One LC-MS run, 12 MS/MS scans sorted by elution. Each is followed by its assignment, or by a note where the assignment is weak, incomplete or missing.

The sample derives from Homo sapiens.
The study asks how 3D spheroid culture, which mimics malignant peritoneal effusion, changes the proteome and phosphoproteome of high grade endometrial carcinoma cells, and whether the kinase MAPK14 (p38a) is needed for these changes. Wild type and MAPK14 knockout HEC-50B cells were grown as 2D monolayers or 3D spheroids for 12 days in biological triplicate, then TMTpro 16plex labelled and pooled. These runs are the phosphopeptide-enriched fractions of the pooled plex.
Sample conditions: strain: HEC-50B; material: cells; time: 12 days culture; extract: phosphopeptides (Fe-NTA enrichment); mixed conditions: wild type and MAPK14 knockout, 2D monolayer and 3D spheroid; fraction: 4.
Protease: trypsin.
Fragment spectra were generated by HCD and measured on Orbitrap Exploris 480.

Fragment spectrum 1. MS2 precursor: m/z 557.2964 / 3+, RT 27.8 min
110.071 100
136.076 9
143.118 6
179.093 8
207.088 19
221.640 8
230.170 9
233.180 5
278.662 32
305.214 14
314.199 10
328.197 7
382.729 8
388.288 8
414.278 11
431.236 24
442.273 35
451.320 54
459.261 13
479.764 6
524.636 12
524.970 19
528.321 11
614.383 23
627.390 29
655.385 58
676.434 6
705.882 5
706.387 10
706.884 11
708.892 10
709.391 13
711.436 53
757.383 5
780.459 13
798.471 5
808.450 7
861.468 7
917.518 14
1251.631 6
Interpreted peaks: y1+ +K[TMTpro] (451.32); y2+ +Y (614.38); y3+ +P (711.44); b1+ +[TMTpro]-H (442.27); b1++ (221.64); b2++ +N (278.66); b3+ +V (655.39); b3++ (328.20); y4-H3PO4+ (780.46); y5-H3PO4+ (917.52); y5-H3PO4++ (459.26); b5-H3PO4+ (861.47); b5-H3PO4++ (431.24); b6-H3PO4++ (479.76); a1+ (414.28); a2+ (528.32); a3+ (627.39); prec-H3PO4+++ (524.64); H immonium (110.07); Y immonium (136.08); tag ion (305.21); prec-H3PO4+++ 13C (524.97)
Proposed sequence: [TMTpro]-HNVHS[Phospho]PYK[TMTpro]
Confidence in the match: 99%
Protein's organism: Homo sapiens

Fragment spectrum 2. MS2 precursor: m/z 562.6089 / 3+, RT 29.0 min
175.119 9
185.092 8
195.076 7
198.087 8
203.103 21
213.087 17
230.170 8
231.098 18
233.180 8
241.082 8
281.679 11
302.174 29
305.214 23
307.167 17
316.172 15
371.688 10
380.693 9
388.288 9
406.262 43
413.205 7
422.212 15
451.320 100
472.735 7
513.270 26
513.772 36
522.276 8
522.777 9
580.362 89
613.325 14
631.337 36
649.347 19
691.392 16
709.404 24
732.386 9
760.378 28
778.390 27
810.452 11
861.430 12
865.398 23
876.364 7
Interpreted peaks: y1+ +K[TMTpro] (451.32); y2+ +E (580.36); y3+ +E (709.40); y4+ +T (810.45); y6++ +SE (513.77); b1+ +[TMTpro]-T (406.26); b5+ (876.36); y2-H2O++ (281.68); y3-H2O+ (691.39); b4-H3PO4+ (649.35); b5-H3PO4+ (778.39); int. ET-CO (203.10); int. ET-H2O (213.09); int. ET (231.10); tag ion (305.21)
Proposed sequence: [TMTpro]-TSS[Phospho]SETEEK[TMTpro]
Confidence in the match: 50%
Competing matches: [TMTpro]-TS[Phospho]SSETEEK[TMTpro] 35%; [TMTpro]-TSSS[Phospho]ETEEK[TMTpro] 15%
The site of the modification is ambiguous.
Protein's organism: Homo sapiens

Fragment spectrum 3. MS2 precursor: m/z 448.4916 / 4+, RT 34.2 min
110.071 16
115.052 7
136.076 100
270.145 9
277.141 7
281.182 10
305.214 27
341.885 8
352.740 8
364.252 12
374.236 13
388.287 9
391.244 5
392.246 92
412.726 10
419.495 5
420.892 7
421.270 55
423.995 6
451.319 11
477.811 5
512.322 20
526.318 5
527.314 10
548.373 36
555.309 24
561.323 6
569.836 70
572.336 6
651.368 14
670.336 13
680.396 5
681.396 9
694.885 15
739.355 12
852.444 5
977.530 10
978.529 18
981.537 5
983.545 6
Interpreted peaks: y1+ +K[TMTpro] (451.32); y2+ +P (548.37); y3++ +R (352.74); y4++ +H (421.27); y4+++ (281.18); y5++ +L (477.81); b1+ +[TMTpro]-S (392.25); b2+ +Y (555.31); b3+ +D (670.34); y6-H3PO4++ (512.32); y7-H3PO4++ (569.84); y8-H3PO4++ (651.37); b4-H3PO4+ (739.36); b5-H3PO4+ (852.44); a1+ (364.25); a2+ (527.31); prec-H3PO4++++ (424.00); H immonium (110.07); Y immonium (136.08); tag ion (305.21)
Proposed sequence: [TMTpro]-SYDS[Phospho]LHRPK[TMTpro]
Confidence in the match: 99%
Protein's organism: Homo sapiens

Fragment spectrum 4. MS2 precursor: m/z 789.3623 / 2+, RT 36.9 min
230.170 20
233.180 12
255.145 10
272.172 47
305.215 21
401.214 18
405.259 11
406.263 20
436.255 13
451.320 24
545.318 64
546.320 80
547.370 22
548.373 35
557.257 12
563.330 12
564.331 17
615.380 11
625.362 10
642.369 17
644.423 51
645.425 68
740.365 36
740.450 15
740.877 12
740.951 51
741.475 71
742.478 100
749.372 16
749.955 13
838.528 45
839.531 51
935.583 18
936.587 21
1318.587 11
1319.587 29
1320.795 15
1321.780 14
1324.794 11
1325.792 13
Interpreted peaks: y2+ +PR (272.17); y3+ +E (401.21); b1+ +[TMTpro]-M (436.26); y2-NH3+ (255.15); prec-H3PO4++ (740.37); tag ion (305.22)
Proposed sequence: [TMTpro]-MVS[Phospho]TSATDEPR
Confidence in the match: 55%
Competing matches: [TMTpro]-MVST[Phospho]SATDEPR 20%; [TMTpro]-MVSTS[Phospho]ATDEPR 10%
The site of the modification is ambiguous.
Protein's organism: Homo sapiens

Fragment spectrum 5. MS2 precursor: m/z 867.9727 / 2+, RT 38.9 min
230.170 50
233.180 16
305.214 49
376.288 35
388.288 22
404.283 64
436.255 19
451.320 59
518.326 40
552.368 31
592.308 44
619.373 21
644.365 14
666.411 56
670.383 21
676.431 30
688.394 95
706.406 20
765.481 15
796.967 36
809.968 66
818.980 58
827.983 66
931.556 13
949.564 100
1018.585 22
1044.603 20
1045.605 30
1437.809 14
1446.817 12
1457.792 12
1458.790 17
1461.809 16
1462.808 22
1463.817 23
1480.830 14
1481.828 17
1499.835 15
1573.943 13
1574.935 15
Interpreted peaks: y1+ +K[TMTpro] (451.32); y2+ +T (552.37); y3+ +N (666.41); y4+ +V (765.48); y6+ +PS (949.56); b1+ +[TMTpro]-V (404.28); b2+ +N (518.33); b3+ +T (619.37); y6-H2O+ (931.56); y7-H3PO4+ (1018.59); b4-H3PO4+ (688.39); a1+ (376.29); prec-H3PO4++ (818.98); tag ion (305.21)
Proposed sequence: [TMTpro]-VNTS[Phospho]PSVNTK[TMTpro]
Confidence in the match: 80%
Competing matches: [TMTpro]-VNTSPS[Phospho]VNTK[TMTpro] 10%
The site of the modification is ambiguous.
Protein's organism: Homo sapiens

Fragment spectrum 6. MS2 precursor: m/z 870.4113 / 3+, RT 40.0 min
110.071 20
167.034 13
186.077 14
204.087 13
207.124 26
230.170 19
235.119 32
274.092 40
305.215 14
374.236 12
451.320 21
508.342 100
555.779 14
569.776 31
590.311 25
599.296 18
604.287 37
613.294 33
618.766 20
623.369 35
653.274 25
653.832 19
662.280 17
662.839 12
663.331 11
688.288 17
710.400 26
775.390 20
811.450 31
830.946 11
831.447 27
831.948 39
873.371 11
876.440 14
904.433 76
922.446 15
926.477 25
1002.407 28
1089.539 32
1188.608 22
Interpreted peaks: y1+ +K[TMTpro] (451.32); y2+ +G (508.34); b3+ +[TMTpro]-S[Phospho]TD (688.29); b5+ +GQ (873.37); b6+ +E (1002.41); b8++ +PH (618.77); b9++ +S (662.28); b3-H3PO4+ (590.31); b5-H3PO4+ (775.39); b6-H3PO4+ (904.43); b8-H3PO4++ (569.78); b9-H3PO4++ (613.29); b9-H2O++ (653.27); int. PH-CO (207.12); int. PH (235.12); H immonium (110.07); tag ion (305.22)
Proposed sequence: [TMTpro]-S[Phospho]TDGQEPHSVVYDTSNGK[TMTpro]
Confidence in the match: 80%
Competing matches: [TMTpro]-ST[Phospho]DGQEPHSVVYDTSNGK[TMTpro] 10%
The site of the modification is ambiguous.
Protein's organism: Homo sapiens

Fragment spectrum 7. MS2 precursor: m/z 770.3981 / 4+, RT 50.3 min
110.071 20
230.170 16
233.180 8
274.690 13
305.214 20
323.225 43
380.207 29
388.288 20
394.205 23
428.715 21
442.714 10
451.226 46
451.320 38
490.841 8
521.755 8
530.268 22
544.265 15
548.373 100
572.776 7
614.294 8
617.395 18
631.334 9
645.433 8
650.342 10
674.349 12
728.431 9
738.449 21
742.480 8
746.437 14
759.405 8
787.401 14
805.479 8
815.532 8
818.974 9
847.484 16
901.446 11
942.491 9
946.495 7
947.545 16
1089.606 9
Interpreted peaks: y1+ +K[TMTpro] (451.32); y2+ +P (548.37); y2++ (274.69); b5+ (650.34); b6+ +H (787.40); b6++ (394.21); b7+ +N (901.45); b7++ (451.23); b8++ +W (544.27); b9++ +G (572.78); b13++ (946.50); b13+++ (631.33); b14+++ +E (674.35); y3-H3PO4+ (617.40); y4-H3PO4+ (746.44); y5-H3PO4+ (847.48); y7-H3PO4+ (1089.61); y9-H3PO4++ (818.97); y12-H3PO4++ (947.55); b7-NH3++ (442.71); b10-H2O++ (614.29); a6+ (759.41); H immonium (110.07); tag ion (305.21)
Proposed sequence: [TMTpro]-GGSGSHNWGTVK[TMTpro]DELTES[Phospho]PK[TMTpro]
Confidence in the match: 99%
Protein's organism: Homo sapiens

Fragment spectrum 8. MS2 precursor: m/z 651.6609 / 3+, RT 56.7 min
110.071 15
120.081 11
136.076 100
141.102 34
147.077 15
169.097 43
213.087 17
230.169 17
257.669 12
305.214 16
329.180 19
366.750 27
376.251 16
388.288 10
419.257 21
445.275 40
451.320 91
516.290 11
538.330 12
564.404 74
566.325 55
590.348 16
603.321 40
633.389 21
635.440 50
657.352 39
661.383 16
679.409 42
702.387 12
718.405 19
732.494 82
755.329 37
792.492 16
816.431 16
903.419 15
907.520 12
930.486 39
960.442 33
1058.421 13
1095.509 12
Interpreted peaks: y1+ +K[TMTpro] (451.32); y2+ +L (564.40); y3+ +A (635.44); y4+ +P (732.49); y4++ (366.75); b1+ +[TMTpro]-A (376.25); b4+ +S[Phospho]PD (755.33); b7+ +MDG (1058.42); b2-H3PO4+ (445.28); b6-H3PO4+ (903.42); b7-H3PO4+ (960.44); int. PA-CO (141.10); int. PA (169.10); int. PD (213.09); Y immonium (136.08); tag ion (305.21)
Proposed sequence: [TMTpro]-AS[Phospho]PDMDGYPALK[TMTpro]
Confidence in the match: 99%
Protein's organism: Homo sapiens

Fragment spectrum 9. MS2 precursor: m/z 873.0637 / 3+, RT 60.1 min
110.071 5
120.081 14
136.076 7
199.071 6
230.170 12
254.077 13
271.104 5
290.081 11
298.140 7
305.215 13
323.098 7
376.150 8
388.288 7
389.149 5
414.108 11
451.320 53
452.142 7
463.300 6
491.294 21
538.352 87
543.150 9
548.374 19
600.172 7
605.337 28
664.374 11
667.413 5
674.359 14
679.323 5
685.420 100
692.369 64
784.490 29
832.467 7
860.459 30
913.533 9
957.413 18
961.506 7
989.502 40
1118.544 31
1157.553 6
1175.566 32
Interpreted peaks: y1+ +K[TMTpro] (451.32); y2+ +S (538.35); y3+ +F (685.42); y4+ +V (784.49); y5+ +E (913.53); b1+ +[TMTpro]-W (491.29); b2+ +N (605.34); b3+ +S (692.37); b5+ +PA (860.46); b6+ +E (989.50); b7+ +E (1118.54); b8+ +G (1175.57); y3-H2O+ (667.41); b3-H2O+ (674.36); b8-H2O+ (1157.55); a1+ (463.30); a3+ (664.37); a5+ (832.47); a6+ (961.51); int. C[Carbamidomethyl]E (290.08); int. PAE (298.14); int. C[Carbamidomethyl]EV (389.15); F immonium (120.08); tag ion (305.22)
Proposed sequence: [TMTpro]-WNSPAEEGSS[Phospho]DC[Carbamidomethyl]EVFSK[TMTpro]
Confidence in the match: 70%
Competing matches: [TMTpro]-WNSPAEEGS[Phospho]SDC[Carbamidomethyl]EVFSK[TMTpro] 30%
The site of the modification is ambiguous.
Protein's organism: Homo sapiens

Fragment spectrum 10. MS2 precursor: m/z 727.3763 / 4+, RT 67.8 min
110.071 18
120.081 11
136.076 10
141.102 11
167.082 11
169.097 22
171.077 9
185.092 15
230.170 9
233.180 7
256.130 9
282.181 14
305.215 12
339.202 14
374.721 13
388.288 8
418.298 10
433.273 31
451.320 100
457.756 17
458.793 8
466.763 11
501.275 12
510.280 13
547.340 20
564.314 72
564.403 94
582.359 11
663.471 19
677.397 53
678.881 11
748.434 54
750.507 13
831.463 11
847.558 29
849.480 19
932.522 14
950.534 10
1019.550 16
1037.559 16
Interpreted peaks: y1+ +K[TMTpro] (451.32); y2+ +L (564.40); y3+ +V (663.47); y4+ +S (750.51); y5+ +P (847.56); b1+ +[TMTpro]-Q (433.27); b2+ +M (564.31); b3+ +L (677.40); b4+ +A (748.43); b5+ +T (849.48); b6+ +T (950.53); b7+ +S (1037.56); y6-H3PO4++ (458.79); b5-H2O+ (831.46); b6-H2O+ (932.52); b7-H2O+ (1019.55); int. PA-CO (141.10); int. SP-H2O (167.08); int. PA (169.10); int. SP (185.09); int. SPA (256.13); int. PAL (282.18); tag ion (305.22)
Proposed sequence: [TMTpro]-QMLATTSPALMNGSGQS[Phospho]PSVLK[TMTpro]
Confidence in the match: 80%

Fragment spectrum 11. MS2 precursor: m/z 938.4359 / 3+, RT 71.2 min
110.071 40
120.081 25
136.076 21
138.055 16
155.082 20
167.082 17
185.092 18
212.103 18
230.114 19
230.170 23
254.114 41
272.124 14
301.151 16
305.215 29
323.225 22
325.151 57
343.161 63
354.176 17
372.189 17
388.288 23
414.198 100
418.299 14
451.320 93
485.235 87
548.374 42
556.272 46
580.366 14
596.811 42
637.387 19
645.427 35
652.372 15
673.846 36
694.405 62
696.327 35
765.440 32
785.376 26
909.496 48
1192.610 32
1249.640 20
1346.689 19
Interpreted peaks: y1+ +K[TMTpro] (451.32); y2+ +E (580.37); y3+ +G (637.39); y4+ +G (694.41); y5+ +A (765.44); y7+ +GS (909.50); y10+ +PGE (1192.61); y10++ (596.81); y11+ +G (1249.64); y12+ +P (1346.69); y12++ (673.85); b2+ +[Acetyl]-AA (185.09); b3+ +S (272.12); b4+ +A (343.16); b5+ +A (414.20); b6+ +A (485.24); b7+ +A (556.27); b10+ +SAA (785.38); b2-H2O+ (167.08); b3-H2O+ (254.11); b4-H2O+ (325.15); b9-H2O+ (696.33); int. PG (155.08); int. GPG (212.10); int. ASA (230.11); int. ASAA (301.15); tag ion (305.22)
Proposed sequence: [Acetyl]-AASAAAASAAAASAASGS[Phospho]PGPGEGSAGGEK[TMTpro]
Confidence in the match: 45%
Competing matches: [Acetyl]-AASAAAASAAAAS[Phospho]AASGSPGPGEGSAGGEK[TMTpro] 25%; [Acetyl]-AASAAAASAAAASAAS[Phospho]GSPGPGEGSAGGEK[TMTpro] 25%
The site of the modification is ambiguous.
Protein's organism: Homo sapiens

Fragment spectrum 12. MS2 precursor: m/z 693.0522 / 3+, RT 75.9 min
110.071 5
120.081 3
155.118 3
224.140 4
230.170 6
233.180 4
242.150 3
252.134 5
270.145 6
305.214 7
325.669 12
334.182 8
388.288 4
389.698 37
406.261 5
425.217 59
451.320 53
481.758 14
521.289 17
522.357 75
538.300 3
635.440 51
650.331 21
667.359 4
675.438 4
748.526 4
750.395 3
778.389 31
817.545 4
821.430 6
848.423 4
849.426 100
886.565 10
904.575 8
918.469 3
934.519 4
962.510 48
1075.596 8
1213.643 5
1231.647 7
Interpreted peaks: y1+ +K[TMTpro] (451.32); y2+ +A (522.36); y3+ +L (635.44); y4+ +I (748.53); b1+ +[TMTpro]-T (406.26); b2+ +D (521.29); b3+ +E (650.33); b4+ +Q (778.39); b5+ +A (849.43); b6+ +L (962.51); b7+ +L (1075.60); y5-H3PO4+ (817.55); y6-H3PO4+ (904.58); b9-H3PO4+ (1231.65); a4+ (750.40); a5+ (821.43); a6+ (934.52); tag ion (305.21)
Proposed sequence: [TMTpro]-TDEQALLSS[Phospho]ILAK[TMTpro]
Confidence in the match: 70%
Competing matches: [TMTpro]-TDEQALLS[Phospho]SILAK[TMTpro] 30%
The site of the modification is ambiguous.
Protein's organism: Homo sapiens